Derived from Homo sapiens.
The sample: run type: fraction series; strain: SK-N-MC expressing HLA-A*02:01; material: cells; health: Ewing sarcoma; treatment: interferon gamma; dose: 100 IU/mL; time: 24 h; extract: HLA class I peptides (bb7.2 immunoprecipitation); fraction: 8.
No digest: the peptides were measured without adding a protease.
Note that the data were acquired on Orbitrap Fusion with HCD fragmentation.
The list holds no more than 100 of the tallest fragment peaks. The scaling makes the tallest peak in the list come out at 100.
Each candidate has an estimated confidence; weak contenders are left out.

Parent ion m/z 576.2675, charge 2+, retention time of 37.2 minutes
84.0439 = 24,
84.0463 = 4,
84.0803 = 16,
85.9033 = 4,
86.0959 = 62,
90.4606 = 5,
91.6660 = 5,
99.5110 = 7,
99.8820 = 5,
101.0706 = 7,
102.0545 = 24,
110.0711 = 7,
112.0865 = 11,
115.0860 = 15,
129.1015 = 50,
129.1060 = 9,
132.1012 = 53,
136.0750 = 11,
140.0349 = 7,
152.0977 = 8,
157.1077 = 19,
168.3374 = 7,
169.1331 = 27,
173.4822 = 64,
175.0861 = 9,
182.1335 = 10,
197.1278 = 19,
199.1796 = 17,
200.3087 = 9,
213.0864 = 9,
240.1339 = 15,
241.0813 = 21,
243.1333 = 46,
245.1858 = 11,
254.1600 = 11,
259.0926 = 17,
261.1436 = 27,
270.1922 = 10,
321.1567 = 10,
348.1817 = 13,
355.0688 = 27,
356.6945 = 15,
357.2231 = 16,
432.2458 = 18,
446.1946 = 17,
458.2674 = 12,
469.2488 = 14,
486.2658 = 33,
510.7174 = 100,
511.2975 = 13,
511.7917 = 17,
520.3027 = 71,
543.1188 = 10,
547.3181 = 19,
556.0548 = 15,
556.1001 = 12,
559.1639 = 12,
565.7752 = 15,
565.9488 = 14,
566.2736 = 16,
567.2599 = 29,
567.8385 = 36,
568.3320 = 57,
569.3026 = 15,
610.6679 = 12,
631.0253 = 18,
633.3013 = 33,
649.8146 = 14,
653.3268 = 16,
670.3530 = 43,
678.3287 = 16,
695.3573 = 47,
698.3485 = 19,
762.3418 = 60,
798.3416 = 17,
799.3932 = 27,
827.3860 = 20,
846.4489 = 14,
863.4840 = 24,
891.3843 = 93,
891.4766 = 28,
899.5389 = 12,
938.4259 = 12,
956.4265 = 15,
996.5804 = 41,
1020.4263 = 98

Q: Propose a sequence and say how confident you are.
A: RISEM(+15.99)EEEL
Assignment confidence: 0.99

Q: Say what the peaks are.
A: imm E-H2O = 84.0439, imm L/I = 86.0959, imm E = 102.0545, imm R-NH3 = 112.0865, y1 = 132.1012, y2-H2O = 243.1333, y2 = 261.1436, b2 = 270.1922, b3 = 357.2231, b7++ = 446.1946, a4 = 458.2674, b4 = 486.2658, b8++ = 510.7174, precursor-H2O++ = 567.2599, b5-CH4SO = 569.3026, b5 = 633.3013, b6-CH4SO = 698.3485, b6 = 762.3418, b7-CH4SO = 827.3860, b7 = 891.3843, b8-CH4SO = 956.4265, b8 = 1020.4263